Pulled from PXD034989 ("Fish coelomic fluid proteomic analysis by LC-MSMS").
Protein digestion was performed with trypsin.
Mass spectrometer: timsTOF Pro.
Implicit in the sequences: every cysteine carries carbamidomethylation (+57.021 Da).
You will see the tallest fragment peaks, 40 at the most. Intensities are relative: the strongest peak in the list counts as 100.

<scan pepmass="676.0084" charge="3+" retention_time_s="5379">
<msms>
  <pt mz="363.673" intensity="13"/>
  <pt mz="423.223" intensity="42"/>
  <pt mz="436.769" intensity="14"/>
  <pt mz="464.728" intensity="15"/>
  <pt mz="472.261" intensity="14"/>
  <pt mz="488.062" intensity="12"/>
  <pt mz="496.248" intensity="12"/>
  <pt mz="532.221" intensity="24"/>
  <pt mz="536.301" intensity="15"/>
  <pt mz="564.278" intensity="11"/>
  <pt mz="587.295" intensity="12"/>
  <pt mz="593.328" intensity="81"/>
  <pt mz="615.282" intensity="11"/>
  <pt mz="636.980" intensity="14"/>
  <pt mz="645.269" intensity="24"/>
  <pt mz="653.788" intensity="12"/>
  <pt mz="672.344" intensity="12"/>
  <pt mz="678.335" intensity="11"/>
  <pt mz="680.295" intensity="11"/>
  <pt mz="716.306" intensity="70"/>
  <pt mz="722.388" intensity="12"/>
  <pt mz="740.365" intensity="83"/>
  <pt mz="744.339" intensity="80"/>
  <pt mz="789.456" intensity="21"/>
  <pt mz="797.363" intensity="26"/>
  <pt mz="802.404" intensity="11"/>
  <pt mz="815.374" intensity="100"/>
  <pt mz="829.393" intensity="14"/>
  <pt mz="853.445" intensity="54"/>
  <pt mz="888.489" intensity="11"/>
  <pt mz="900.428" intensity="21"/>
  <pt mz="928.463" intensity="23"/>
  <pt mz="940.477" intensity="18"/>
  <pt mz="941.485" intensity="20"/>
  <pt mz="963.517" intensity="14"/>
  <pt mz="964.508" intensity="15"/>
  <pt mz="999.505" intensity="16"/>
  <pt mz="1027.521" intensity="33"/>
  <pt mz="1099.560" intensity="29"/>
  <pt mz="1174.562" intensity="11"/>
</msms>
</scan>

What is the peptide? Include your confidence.
- VPSTETEALASSLM[Oxidation]GLFEK	99%

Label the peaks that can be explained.
423.223 y_3, 496.248 b_5-H2O, 536.301 y_4, 593.328 y_5, 645.269 int PSTETE, 740.365 y_6, 744.339 b_7, 797.363 b_8-H2O, 815.374 b_8, 853.445 y_7, 928.463 b_9, 940.477 y_8, 941.485 y_8+i, 963.517 y_9-CH4SO, 999.505 b_10, 1027.521 y_9

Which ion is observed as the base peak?
m/z 815.374 is identified as b_8, representing the first 8 residues (VPSTETEA), charge 1+.

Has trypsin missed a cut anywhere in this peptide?
Missed sites: 0.

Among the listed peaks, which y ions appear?
y3, y4, y5, y6, y7, y8 and y9.